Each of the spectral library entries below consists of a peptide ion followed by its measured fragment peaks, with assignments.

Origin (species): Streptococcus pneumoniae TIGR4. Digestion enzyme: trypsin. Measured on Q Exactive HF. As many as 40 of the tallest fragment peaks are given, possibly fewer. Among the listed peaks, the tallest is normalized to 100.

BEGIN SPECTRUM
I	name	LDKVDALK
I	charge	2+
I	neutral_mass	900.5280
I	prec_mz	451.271
MZ         I(rel) (%) Ion
================================
71.051     6
84.081     60         imm(K-NH3)
86.097     100        imm(L/I)
93.827     7
110.072    15
129.102    65         y1-H2O
130.086    34         y1-NH3
147.113    43         y1
164.120    8
175.119    17
183.113    9
201.122    13         a2
209.139    33
226.121    10
229.118    11         b2
237.133    14
285.020    9
286.141    15         internal-VDA
331.234    16         y3
394.722    11         y7 2+
438.278    7          b4-H2O
446.258    17         y4
456.292    9
545.330    16         y5
673.420    15         y6
END SPECTRUM
How sure: 99%

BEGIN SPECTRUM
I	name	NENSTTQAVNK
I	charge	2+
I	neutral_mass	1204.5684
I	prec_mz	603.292
MZ         I(rel) (%) Ion
================================
84.063     23
87.056     36         a1
88.040     44
102.055    32         imm(E)
129.102    42         y1-H2O
130.086    13         y1-NH3
147.113    30         y1
157.061    13
171.077    17
181.060    19
185.056    19
198.088    10
199.071    34
202.082    11         internal-NS
209.075    11
216.098    100        a2
226.090    60
227.069    16         b2-NH3
230.113    12         internal-TQ
244.089    63         b2
261.155    88         y2
301.150    14         internal-TQA
324.082    13
341.112    13         b3-NH3
358.136    13         b3
360.224    33         y3
431.259    49         y4
489.230    13
507.708    17
525.710    10
542.287    12         y5-NH3
559.317    19         y5
572.247    22
586.269    10
605.672    12
660.367    43         y6
761.422    22         y7
762.401    9
848.452    23         y8
962.501    21         y9
END SPECTRUM
How sure: 99%

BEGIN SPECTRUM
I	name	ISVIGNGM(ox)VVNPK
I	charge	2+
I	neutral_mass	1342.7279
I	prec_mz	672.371
MZ         I(rel) (%) Ion
================================
129.102    26         y1-H2O
147.113    23         y1
157.240    16
159.113    17
171.120    14
173.126    23         a2
183.113    26         b2-H2O
185.161    22
201.122    61         b2
207.799    15
244.165    43         y2
255.144    81
272.171    18
282.184    100        b3-H2O
288.157    18
358.209    41         y3
383.231    16
457.270    25         y4
628.396    19
655.374    17
867.480    42
931.455    27         y9
1010.721   16
END SPECTRUM
How sure: 99%